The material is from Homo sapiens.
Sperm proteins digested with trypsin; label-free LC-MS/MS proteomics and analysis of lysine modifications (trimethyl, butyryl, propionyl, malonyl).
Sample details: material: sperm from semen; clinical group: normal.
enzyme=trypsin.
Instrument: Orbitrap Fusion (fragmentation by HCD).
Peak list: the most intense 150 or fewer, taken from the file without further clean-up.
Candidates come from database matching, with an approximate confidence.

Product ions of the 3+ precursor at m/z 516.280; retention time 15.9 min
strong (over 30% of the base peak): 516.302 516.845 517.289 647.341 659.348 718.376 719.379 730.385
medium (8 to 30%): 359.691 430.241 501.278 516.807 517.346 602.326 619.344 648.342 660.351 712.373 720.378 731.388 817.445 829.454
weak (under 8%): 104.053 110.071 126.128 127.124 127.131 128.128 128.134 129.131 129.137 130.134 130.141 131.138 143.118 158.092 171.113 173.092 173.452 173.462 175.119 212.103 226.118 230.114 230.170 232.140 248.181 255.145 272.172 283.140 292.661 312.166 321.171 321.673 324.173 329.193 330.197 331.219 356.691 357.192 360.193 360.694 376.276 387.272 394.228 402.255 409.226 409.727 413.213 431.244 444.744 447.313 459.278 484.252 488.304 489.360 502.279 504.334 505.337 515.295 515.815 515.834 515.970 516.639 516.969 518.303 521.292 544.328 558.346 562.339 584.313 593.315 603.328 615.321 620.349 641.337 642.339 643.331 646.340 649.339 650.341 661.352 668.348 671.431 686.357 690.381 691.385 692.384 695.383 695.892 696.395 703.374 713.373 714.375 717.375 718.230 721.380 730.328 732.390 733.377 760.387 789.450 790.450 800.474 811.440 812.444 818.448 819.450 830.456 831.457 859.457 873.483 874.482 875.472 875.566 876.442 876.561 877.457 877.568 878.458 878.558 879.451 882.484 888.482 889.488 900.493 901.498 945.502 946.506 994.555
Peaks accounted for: y1 at 175.119, y2 at 272.172, y3 at 329.193, y4 at 430.241, y5 at 501.278, y6 at 602.326, y7 at 659.348, y8 at 730.385, y9 at 829.454, y10 at 900.493, b1 at 331.219, b2 at 402.255, b3 at 459.278, b5 at 647.341, b6 at 718.376, b7 at 817.445, b8 at 888.482, b9 at 945.502, y1-17 at 158.092, y2-17 at 255.145, y3-17 at 312.166, y4-17 at 413.213, y5-17 at 484.252, y6-18 at 584.313, y6-18^2 at 292.661, y7-18 at 641.337, y7-18^2 at 321.171, y8-18 at 712.373, y8-18^2 at 356.691, y9-18 at 811.440, y10-18 at 882.484, a5 at 619.344, a6 at 690.381, a7 at 789.450, int AV-28 at 143.118, int AV at 171.113, int TA at 173.092, int AGT-18 at 212.103, int AGT at 230.114, M immonium at 104.053, cleaved tag at 230.170, reporter ion at 126.128, reporter ion at 127.124, reporter ion at 127.131, reporter ion at 128.128, reporter ion at 128.134, reporter ion at 129.131, reporter ion at 129.137, reporter ion at 130.134, reporter ion at 130.141, reporter ion at 131.138, y7-18^2 iso1 at 321.673, y3 iso1 at 330.197, y8-18^2 iso1 at 357.192, y4 iso1 at 431.244, y5 iso1 at 502.279, y6 iso1 at 603.328, a5 iso1 at 620.349, y7-18 iso1 at 642.339, b5 iso1 at 648.342, b5 iso2 at 649.339, b5 iso3 at 650.341, y7 iso1 at 660.351, y7 iso2 at 661.352, a6 iso1 at 691.385, a6 iso2 at 692.384, y8-18 iso1 at 713.373, y8-18 iso2 at 714.375, b6 iso1 at 719.379, b6 iso2 at 720.378, b6 iso3 at 721.380, y8 iso1 at 731.388, y8 iso2 at 732.390, a7 iso1 at 790.450, y9-18 iso1 at 812.444, b7 iso1 at 818.448, b7 iso2 at 819.450, y9 iso1 at 830.456, y9 iso2 at 831.457, b8 iso1 at 889.488, y10 iso1 at 901.498, b9 iso1 at 946.506
Interpretation: [TMT6plex]-TAGGMAVAGTATGPR
Confidence: confident, 99%
Molecular formula: C61[13C]4H112N19[15N]O21S | Calculated mass: 1545.8136 Da | Source protein: Golgi-associated RAB2 interactor protein 3 (GARIN3, Q8TC56) | Location: 265-279 | Taxon: Homo sapiens | Residues whose order the peaks leave open: G4-M5